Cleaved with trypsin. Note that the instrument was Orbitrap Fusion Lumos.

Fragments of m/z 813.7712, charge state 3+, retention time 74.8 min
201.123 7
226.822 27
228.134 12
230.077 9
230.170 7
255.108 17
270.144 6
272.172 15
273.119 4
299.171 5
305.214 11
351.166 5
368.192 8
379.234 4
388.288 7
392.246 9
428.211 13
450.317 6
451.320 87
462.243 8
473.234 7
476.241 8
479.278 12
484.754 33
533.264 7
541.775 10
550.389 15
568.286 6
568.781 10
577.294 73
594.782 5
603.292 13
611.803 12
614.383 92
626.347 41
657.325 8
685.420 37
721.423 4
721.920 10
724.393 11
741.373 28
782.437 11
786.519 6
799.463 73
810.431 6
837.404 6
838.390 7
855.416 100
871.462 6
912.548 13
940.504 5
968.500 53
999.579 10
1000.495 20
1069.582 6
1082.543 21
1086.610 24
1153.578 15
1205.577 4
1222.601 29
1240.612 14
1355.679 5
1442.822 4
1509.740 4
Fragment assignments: 451.320 -> y1 +K[TMTpro]; 614.383 -> y2 +Y; 685.420 -> y3 +A; 799.463 -> y4 +N; 912.548 -> y5 +I; 999.579 -> y6 +S; 1086.610 -> y7 +S; 392.246 -> b1 +[TMTpro]-S; 479.278 -> b2 +S; 626.347 -> b3 +F; 741.373 -> b4 +N[Deamidated]; 855.416 -> b5 +N; 968.500 -> b6 +I; 1082.543 -> b7 +N; 1153.578 -> b8 +A; 1240.612 -> b9 +S; 782.437 -> y4-NH3; 1069.582 -> y7-NH3; 837.404 -> b5-H2O; 838.390 -> b5-NH3; 1222.601 -> b9-H2O; 1509.740 -> b12-H2O; 940.504 -> a6; 201.123 -> SI internal; 228.134 -> NI internal; 230.077 -> N[Deamidated]N internal; 255.108 -> NAS-H2O internal; 273.119 -> NAS internal; 299.171 -> INA internal; 305.214 -> tag ion
Likeliest peptide: [TMTpro]-SSFN[Deamidated]NINASISSINAYK[TMTpro], 0.98
Explained intensity: 66%
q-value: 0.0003
Order taken from the database: none